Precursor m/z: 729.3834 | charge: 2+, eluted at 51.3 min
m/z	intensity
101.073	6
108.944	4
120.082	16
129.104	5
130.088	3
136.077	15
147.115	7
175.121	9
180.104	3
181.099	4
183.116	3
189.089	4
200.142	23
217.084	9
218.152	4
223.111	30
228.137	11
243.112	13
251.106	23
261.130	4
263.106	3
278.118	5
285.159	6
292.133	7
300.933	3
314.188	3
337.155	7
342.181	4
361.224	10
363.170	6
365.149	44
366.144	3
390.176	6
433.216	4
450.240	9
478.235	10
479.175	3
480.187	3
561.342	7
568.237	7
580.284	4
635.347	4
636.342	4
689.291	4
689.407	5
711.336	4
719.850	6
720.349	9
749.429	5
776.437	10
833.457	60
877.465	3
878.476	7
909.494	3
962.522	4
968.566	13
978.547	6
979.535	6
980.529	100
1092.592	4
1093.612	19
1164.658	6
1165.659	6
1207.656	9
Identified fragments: y1 at 175.121, y3 at 361.224, y5 at 561.342, y6 at 689.407, y7 at 776.437, y8 at 833.457, y9 at 980.529, y10 at 1093.612, y11 at 1207.656, b2 at 251.106, b3 at 365.149, b4 at 478.235, y9-H2O at 962.522, a2 at 223.111, a3 at 337.155, a4 at 450.240, int NI-CO at 200.142, int NI at 228.137, int YN at 278.118, int FGS at 292.133, immonium Q at 101.073, immonium F at 120.082, immonium Y at 136.077
Peptide candidates:
1) SYNIFGSQSISVR [0.99]
Modifications: none
Precursor mass error: +14.5 ppm
Matched intensity: 68%
Cleavages seen: 9 of 12
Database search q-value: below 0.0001
Neutral mass: 1456.752 Da
Order not shown by the fragments: S1-Y2, S9-I10, S11-V12

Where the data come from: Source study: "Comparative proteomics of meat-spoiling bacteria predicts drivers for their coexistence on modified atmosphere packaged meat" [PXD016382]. Experimental condition: material: bacterial cells; medium: meat simulation medium; time: exponential growth phase. Digestion enzyme: trypsin. The fragmentation method was HCD, and the measurements were made on Q Exactive HF-X.